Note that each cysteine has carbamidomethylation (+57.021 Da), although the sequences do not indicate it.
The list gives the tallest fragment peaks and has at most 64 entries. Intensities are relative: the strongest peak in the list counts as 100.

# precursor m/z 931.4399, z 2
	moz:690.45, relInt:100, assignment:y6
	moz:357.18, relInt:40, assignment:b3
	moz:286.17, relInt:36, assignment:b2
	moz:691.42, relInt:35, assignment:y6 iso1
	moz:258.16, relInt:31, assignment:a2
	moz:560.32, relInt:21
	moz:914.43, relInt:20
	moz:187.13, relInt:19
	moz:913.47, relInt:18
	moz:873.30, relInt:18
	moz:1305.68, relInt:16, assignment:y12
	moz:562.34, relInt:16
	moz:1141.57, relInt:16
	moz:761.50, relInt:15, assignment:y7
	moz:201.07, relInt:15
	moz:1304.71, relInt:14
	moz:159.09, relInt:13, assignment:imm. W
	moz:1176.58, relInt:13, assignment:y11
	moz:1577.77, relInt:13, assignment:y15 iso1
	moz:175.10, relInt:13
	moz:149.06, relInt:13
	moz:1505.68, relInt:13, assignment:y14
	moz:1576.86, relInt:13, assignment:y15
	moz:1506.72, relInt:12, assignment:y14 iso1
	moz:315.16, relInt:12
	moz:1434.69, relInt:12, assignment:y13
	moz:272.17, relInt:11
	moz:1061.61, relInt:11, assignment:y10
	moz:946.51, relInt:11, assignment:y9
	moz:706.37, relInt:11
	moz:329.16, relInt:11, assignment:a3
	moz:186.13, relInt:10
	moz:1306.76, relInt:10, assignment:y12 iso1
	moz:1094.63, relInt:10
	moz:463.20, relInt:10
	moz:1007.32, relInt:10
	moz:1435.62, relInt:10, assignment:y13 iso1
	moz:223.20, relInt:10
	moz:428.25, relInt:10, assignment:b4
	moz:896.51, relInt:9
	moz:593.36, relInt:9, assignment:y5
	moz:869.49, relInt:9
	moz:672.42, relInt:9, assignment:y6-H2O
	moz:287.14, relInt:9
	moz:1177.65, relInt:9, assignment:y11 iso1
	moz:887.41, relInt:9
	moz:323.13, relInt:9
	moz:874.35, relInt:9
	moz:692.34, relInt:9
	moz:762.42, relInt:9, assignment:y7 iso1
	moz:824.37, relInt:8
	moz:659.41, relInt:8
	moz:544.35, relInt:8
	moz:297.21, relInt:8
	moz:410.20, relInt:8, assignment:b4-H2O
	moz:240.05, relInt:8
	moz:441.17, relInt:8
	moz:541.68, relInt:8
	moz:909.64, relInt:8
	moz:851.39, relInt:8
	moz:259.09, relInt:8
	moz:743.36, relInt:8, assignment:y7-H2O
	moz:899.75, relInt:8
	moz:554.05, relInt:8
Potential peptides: {"VWAAEEDDANAPPTTFK": "high"}
Calculated monoisotopic mass: 1860.8530 Da
Mass error: +6.6 ppm
Precursor neutral mass: 1860.865 Da

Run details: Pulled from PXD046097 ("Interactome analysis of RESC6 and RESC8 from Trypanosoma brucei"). The sample material stems from Trypanosoma brucei. Sample conditions: strain: procyclic form 29-13; material: mitochondrial extract; extract: streptavidin pulldown of biotinylated proteins; genotype: RESC6-TurboID, RESC14 RNAi. Digest: trypsin. The instrument in this experiment was Orbitrap Fusion Lumos; ions were fragmented by HCD. Fragment m/z values are accurate only to about 0.5.